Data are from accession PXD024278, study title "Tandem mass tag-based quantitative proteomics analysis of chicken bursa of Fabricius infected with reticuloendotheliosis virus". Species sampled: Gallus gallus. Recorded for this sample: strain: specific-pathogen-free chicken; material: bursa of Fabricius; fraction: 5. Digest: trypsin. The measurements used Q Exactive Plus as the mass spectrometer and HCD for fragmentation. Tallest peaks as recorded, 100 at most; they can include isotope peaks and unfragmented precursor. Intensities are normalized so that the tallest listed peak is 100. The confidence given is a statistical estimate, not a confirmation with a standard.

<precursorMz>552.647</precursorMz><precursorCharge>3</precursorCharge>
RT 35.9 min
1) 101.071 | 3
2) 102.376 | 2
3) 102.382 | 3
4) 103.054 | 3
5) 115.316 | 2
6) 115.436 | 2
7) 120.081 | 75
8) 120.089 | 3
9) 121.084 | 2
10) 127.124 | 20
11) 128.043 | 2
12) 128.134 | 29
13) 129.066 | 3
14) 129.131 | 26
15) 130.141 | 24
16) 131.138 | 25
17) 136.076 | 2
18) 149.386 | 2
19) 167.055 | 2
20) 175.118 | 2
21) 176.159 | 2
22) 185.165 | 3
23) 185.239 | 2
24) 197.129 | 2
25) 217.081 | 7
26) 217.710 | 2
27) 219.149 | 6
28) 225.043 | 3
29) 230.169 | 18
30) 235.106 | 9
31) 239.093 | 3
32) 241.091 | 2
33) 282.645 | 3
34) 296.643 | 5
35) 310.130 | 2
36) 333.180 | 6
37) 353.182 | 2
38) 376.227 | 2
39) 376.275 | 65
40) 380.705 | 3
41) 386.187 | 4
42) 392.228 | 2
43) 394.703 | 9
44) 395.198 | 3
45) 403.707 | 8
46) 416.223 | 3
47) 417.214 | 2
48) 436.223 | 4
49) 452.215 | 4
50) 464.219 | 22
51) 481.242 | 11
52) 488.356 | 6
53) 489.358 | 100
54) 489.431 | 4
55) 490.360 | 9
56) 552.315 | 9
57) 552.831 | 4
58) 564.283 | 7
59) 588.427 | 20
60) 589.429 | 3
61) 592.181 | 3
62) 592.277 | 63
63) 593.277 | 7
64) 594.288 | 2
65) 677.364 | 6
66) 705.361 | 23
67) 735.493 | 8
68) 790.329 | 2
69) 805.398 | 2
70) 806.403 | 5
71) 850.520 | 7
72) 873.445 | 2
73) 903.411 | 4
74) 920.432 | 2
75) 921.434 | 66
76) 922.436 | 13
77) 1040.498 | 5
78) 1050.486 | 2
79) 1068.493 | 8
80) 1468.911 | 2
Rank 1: (+229.16)-CMQLTDFVLK(+229.16)
Estimated probability: 99%
PTMs: a TMT 6/10/11-plex tag on the N-terminus and a TMT 6/10/11-plex tag on K10 | Theoretical neutral mass: 1654.9192 Da | Share of listed intensity explained: 80% | Cleavages seen: 9 of 9 | Neutral mass: 1654.919 Da | Order not fixed by the main ion series: none
Peak assignments: immonium Q (101.071), immonium F (120.081), immonium F isotope (121.084), tag reporter (127.124), tag reporter (128.134), tag reporter (129.131), tag reporter (130.141), tag reporter (131.138), internal TD (217.081), intact tag (230.169), b(1) (333.180), y(1) (376.275), a(2) (436.223), b(2) (464.219), y(2) (489.358), y(2) isotope (490.360), a(3) (564.283), y(3) (588.427), y(3) isotope (589.429), b(3) (592.277), b(3) isotope (593.277), a(4) (677.364), b(4) (705.361), y(4) (735.493), b(5) (806.403), y(5) (850.520), b(6) (921.434), b(6) isotope (922.436), b(7)-H2O (1050.486), b(7) (1068.493)